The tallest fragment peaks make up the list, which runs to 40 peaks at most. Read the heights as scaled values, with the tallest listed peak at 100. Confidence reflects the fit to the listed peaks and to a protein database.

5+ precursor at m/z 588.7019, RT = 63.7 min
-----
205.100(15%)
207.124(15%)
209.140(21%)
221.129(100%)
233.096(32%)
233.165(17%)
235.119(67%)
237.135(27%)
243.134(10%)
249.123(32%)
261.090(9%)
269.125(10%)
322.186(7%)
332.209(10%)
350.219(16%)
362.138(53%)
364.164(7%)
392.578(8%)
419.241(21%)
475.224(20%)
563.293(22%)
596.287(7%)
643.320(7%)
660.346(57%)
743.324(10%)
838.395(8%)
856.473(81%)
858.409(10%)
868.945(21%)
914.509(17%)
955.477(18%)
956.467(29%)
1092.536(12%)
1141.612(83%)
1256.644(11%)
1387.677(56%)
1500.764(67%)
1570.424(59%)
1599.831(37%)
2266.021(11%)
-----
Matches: {"FTPHENGAHLVHVLMDERPVPGSPFR": 0.99}
Modified residues: none; Chemical formula: C132H199N39O36S; Calculated mass: 2938.4661 Da; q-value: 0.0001; Residues whose order the peaks leave open: F1-T2, P3-V11, E17-R18, P19-V20, G22-S23, F25-R26
Peak identities:
PH-CO internal 207.124
VH-CO internal 209.140
a2 221.129
PH internal 235.119
VH internal 237.135
b2 249.123
y2 322.186
HLV internal 350.219
PHE internal 364.164
y3 419.241
y5 563.293
y6 660.346
y8 856.473
y15^2+ 868.945
y10 1141.612
y11 1256.644
y12 1387.677
y13 1500.764
y14 1599.831

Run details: This one is from Schistosoma mansoni. Recorded for this sample: material: esophageal fragment; time: adult, 45 days after mouse infection. Peptides were produced with trypsin as the protease.